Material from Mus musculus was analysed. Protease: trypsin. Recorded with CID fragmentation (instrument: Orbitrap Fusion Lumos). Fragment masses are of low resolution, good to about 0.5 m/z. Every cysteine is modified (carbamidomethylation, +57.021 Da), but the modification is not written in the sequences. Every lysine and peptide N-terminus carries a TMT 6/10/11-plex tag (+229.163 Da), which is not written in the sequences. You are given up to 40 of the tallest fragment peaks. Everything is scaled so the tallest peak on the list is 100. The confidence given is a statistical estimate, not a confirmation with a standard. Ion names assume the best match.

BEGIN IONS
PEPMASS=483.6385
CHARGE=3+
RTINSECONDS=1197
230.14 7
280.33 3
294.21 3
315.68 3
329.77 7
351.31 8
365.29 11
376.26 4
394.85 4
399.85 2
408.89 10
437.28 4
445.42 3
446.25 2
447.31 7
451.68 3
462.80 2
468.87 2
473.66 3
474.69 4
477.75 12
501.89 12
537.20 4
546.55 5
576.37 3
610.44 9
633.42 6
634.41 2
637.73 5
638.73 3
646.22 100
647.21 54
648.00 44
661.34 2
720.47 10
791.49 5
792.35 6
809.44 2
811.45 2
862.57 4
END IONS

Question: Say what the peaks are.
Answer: {"294.21": "b1^2", "329.77": "b2^2", "365.29": "b3^2", "376.26": "y1", "408.89": "b4^2", "437.28": "b5^2", "447.31": "y2", "477.75": "p-H2O^3", "501.89": "b6^2", "576.37": "y3", "633.42": "y4", "634.41": "y4 13C", "720.47": "y5", "791.49": "y6", "862.57": "y7"}

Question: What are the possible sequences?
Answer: KAASGEAK
Match probability: 90%

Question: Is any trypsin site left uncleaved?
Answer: 1: after K1.

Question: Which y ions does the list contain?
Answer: y1, y2, y3, y4, y5, y6 and y7.

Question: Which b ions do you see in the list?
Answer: b1, b2, b3, b4, b5 and b6.

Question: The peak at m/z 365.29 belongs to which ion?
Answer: At m/z 365.29: b3^2, corresponding to the first 3 residues (KAA), charge 2+.